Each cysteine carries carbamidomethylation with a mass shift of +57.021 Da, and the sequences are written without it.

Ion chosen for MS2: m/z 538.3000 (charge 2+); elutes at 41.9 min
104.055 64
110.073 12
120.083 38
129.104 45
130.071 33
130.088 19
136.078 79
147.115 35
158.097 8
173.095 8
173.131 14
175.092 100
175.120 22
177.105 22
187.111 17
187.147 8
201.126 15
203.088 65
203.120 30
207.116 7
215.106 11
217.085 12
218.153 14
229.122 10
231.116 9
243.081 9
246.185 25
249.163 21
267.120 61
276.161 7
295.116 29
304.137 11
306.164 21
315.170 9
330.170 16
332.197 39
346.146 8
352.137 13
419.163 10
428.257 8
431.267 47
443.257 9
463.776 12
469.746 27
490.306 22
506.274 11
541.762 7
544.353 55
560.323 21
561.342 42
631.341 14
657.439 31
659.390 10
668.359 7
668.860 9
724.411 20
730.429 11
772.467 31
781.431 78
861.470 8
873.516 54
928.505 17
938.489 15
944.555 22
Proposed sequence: MATDIIVNAK
Posterior probability: 99%
Other possibilities: none found
Molecular formula: C46H82N12O15S; Calculated mass: 1074.5743 Da; Mass error: +10.3 ppm; Share of listed intensity explained: 47%; Source protein: Gamma-glutamyl phosphate reductase (proA, A0A7Z8D065); Position in protein: 239-248; Measured neutral mass: 1074.585 Da
Peak assignments: 175.09 = a2, 203.09 = b2, 104.06 = imm(M), 544.35 = y5, 873.52 = y8, 431.27 = y4, 129.10 = y1-H2O, 332.20 = y3, 147.12 = y1, 772.47 = y7, 657.44 = y6, 944.56 = y9, 130.09 = y1-NH3, 330.17 = internal TDI, 201.13 = y2-NH3, 218.15 = y2, 217.09 = internal TD, 463.78 = y9-H2O²⁺, 304.14 = b3, 419.16 = b4, 229.12 = internal DI, 315.17 = y3-NH3, 443.26 = internal TDII, 428.26 = y8-H2O²⁺, 173.10 = internal AT

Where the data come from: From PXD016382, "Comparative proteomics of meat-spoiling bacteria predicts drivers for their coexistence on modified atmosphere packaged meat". Sample conditions: material: bacterial cells; medium: meat simulation medium; time: exponential growth phase. Protease for the digest: trypsin. Spectra were recorded on Q Exactive HF-X using HCD fragmentation.